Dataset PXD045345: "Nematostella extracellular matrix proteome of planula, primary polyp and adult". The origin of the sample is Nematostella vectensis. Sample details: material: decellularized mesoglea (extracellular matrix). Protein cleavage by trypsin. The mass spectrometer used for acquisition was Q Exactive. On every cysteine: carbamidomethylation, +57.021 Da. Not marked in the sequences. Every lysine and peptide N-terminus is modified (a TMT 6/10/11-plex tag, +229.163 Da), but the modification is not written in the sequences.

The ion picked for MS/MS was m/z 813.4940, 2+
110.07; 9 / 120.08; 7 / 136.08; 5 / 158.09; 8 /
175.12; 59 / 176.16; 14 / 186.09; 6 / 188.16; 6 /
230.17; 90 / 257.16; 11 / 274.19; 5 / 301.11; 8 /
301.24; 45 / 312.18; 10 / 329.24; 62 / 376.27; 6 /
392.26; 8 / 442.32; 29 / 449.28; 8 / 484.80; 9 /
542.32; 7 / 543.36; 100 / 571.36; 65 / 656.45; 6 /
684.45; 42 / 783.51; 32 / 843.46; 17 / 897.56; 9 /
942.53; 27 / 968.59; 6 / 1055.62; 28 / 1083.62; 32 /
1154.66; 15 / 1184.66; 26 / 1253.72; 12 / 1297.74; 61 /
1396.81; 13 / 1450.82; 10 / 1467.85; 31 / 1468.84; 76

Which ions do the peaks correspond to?
175.12 is y1+, 274.19 is y2+, 543.36 is y5+, 843.46 is y8+, 942.53 is y9+, 1055.62 is y10+, 1184.66 is y11+, 1297.74 is y12+, 329.24 is b1+, 442.32 is b2+, 571.36 is b3+, 684.45 is b4+, 783.51 is b5+, 897.56 is b6+, 968.59 is b7+, 1083.62 is b8+, 1154.66 is b9+, 1253.72 is b10+, 158.09 is y1-NH3+, 257.16 is y2-NH3+, 301.24 is a1+, 656.45 is a4+, 186.09 is int(NA), 301.11 is int(NAD), 230.17 is whole tag

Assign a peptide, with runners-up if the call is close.
VLEIVNADAVVVR
Est. probability: 99%